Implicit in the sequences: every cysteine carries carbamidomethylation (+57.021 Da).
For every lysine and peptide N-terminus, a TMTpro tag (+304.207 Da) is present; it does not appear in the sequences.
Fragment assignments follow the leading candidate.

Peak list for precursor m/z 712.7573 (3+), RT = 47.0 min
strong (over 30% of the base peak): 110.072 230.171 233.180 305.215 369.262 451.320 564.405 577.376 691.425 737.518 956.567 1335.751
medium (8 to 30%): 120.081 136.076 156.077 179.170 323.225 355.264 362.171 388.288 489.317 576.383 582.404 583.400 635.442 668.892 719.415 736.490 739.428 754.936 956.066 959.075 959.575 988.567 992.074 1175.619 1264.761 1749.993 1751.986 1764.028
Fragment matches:
y1+ 451.32
y2+ 564.41
y3+ 635.44
y4+ 736.49
b1+ 737.52
b1++ 369.26
b3++ 489.32
y9-CH4SO+ 1335.75
precursor-CH4SO+++ 691.43
immonium F 120.08
cleaved tag 305.22
Candidate: KPE(me)M(ox)FETAIK, probability 85%
PTMs: methylation on E3 and oxidation on M4 | Molecular formula: C79[13C]21H165N15[15N]6O26S | Monoisotopic mass: 2135.2482 Da | Error: +0.9 ppm | Explained intensity: 42% | Residues whose order the peaks leave open: P2-E3, M4-E6

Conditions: Biological source: Homo sapiens. Experimental condition: material: cells; health: childhood B cell precursor acute lymphoblastic leukemia; extract: soluble protein after heat treatment; fraction: 55. Cleavage enzyme: trypsin. These are HCD spectra acquired on Q Exactive HF.